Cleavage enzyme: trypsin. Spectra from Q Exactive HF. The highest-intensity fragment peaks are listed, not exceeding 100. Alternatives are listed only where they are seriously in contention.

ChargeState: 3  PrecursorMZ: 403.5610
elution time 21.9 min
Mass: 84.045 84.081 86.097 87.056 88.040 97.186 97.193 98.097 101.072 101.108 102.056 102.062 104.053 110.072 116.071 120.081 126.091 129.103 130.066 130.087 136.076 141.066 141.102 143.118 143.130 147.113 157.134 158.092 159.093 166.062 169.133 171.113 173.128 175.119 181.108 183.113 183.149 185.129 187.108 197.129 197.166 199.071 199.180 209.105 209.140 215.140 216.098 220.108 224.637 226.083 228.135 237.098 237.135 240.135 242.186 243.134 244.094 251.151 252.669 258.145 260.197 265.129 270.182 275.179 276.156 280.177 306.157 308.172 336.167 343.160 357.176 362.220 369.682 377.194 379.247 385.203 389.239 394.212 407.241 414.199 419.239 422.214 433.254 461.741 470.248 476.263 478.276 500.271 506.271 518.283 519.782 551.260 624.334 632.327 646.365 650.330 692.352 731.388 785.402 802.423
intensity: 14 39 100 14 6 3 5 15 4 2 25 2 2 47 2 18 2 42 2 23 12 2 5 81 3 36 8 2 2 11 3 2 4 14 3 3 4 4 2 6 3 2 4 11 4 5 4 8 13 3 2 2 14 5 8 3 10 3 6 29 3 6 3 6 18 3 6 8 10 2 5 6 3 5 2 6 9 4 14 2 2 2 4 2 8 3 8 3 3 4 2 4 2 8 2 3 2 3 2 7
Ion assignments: 147.113 [y1], 276.156 [y2], 389.239 [y3], 518.283 [y4], 632.327 [y5], 731.388 [y6], 802.423 [y7], 470.248 [y8 2+], 519.782 [y9 2+], 171.113 [b1], 270.182 [b2], 407.241 [b3], 478.276 [b4], 129.103 [y1-H2O], 130.087 [y1-NH3], 258.145 [y2-H2O], 130.066 [y2-NH3 2+], 500.271 [y4-H2O], 785.402 [y7-NH3], 461.741 [y8-NH3 2+], 143.118 [a1], 242.186 [a2], 379.247 [a3], 181.108 [int HA-CO], 209.105 [int HA], 209.140 [int VH-CO], 215.140 [int EI-CO], 216.098 [int NE-CO], 226.083 [int NE-H2O], 237.135 [int VH], 243.134 [int EI], 244.094 [int NE], 308.172 [int VHA], 343.160 [int VNE], 357.176 [int NEI], 414.199 [int AVNE], 422.214 [int HAVN], 84.045 [imm(E-H2O)], 84.081 [imm(K-NH3)], 86.097 [imm(L/I)], 87.056 [imm(N)], 101.108 [imm(K)], 102.056 [imm(E)], 110.072 [imm(H)]
First choice: (+57.02)-LVHAVNEIEK
Match confidence: 0.90
Modified residues: carbamidomethylation on the N-terminus
Calculated monoisotopic mass: 1207.6561 Da
Mass error: +4.2 ppm
Intensity explained: 70%
Neutral mass: 1207.661 Da
Residues whose order the peaks leave open: none